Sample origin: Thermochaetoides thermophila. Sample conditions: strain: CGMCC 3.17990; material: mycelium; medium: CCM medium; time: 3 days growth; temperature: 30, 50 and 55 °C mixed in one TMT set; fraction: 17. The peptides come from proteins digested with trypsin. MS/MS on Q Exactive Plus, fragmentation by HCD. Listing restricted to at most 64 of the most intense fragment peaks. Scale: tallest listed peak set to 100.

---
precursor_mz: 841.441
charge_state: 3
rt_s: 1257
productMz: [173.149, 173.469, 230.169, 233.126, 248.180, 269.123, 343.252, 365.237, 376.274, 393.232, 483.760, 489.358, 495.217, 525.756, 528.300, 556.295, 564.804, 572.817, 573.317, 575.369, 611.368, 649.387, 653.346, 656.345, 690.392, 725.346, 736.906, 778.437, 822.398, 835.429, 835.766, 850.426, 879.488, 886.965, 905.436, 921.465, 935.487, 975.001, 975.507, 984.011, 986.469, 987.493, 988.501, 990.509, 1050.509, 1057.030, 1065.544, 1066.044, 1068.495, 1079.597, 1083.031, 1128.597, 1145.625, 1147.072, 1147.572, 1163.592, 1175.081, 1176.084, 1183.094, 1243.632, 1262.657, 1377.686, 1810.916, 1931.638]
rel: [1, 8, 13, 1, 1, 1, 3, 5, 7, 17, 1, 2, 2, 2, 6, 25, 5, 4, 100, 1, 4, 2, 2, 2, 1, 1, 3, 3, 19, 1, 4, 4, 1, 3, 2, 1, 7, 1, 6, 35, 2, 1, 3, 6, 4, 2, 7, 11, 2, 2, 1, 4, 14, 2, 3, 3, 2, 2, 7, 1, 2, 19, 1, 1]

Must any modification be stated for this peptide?
Yes, specifically a TMT 6/10/11-plex tag on the N-terminus, carbamidomethylation on C15 and a TMT 6/10/11-plex tag on K17.

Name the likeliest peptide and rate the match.
(tmt)-YYPPGNELVDPNREC(cam)IK(tmt)
Certainty: near certain

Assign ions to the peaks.
376.274 y1 | 489.358 y2 | 649.387 y3 | 778.437 y4 | 1145.625 y7 | 573.317 y7++ | 736.906 y10++ | 886.965 y13++ | 935.487 y14++ | 984.011 y15++ | 656.345 y15+++ | 1065.544 y16++ | 393.232 b1 | 556.295 b2 | 653.346 b3 | 921.465 b6 | 1050.509 b7 | 1163.592 b8 | 1262.657 b9 | 1377.686 b10 | 1128.597 y7-NH3 | 564.804 y7-NH3++ | 1243.632 y8-NH3 | 975.001 y15-H2O++ | 975.507 y15-NH3++ | 1057.030 y16-NH3++ | 365.237 a1 | 528.300 a2 | 835.429 precursor-H2O+++ | 835.766 precursor-NH3+++ | 269.123 int. PGN | 495.217 int. PPGNE | 230.169 whole tag | 1066.044 y16++ isotope